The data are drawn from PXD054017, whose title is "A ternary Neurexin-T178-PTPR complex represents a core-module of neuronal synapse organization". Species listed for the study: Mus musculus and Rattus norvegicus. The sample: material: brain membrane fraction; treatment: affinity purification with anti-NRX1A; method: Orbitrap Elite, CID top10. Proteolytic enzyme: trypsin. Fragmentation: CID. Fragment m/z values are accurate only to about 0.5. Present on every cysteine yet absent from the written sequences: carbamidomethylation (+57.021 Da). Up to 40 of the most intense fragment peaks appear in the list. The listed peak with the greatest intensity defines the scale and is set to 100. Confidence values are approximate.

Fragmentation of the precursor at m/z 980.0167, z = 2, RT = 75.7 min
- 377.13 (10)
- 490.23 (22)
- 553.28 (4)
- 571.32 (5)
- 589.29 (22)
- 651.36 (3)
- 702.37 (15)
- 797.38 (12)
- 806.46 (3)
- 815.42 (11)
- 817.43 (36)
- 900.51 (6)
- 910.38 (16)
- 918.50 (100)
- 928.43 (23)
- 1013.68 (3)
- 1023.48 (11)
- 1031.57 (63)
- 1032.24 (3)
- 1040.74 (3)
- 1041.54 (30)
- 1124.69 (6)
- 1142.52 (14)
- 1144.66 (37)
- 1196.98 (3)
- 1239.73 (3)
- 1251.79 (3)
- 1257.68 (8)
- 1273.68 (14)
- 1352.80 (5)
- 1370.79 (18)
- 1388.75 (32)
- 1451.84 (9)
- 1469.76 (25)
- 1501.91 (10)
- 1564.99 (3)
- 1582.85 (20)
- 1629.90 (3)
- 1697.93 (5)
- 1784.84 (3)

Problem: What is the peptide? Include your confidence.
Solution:
1) SLEQLDELITDLVIDSR, probability 99%

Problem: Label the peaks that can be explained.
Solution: 377.13 (y3); 490.23 (y4); 553.28 (b5-H2O); 589.29 (y5); 702.37 (y6); 797.38 (b7-H2O); 806.46 (y14-H2O++); 815.42 (b7); 817.43 (y7); 900.51 (y8-H2O); 910.38 (b8-H2O); 918.50 (y8); 928.43 (b8); 1023.48 (b9-H2O); 1031.57 (y9); 1041.54 (b9); 1124.69 (b10-H2O); 1142.52 (b10); 1144.66 (y10); 1239.73 (b11-H2O); 1257.68 (b11); 1273.68 (y11); 1352.80 (b12-H2O); 1370.79 (b12); 1388.75 (y12); 1451.84 (b13-H2O); 1469.76 (b13); 1501.91 (y13); 1564.99 (b14-H2O); 1582.85 (b14); 1629.90 (y14); 1697.93 (b15); 1784.84 (b16)

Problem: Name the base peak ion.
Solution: Ion y8 is the peak at m/z 918.50: the last 8 residues (TDLVIDSR), charge 1+.

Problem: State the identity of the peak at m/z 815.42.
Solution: m/z 815.42 is labelled b7, which refers to the first 7 residues (SLEQLDE), charge 1+.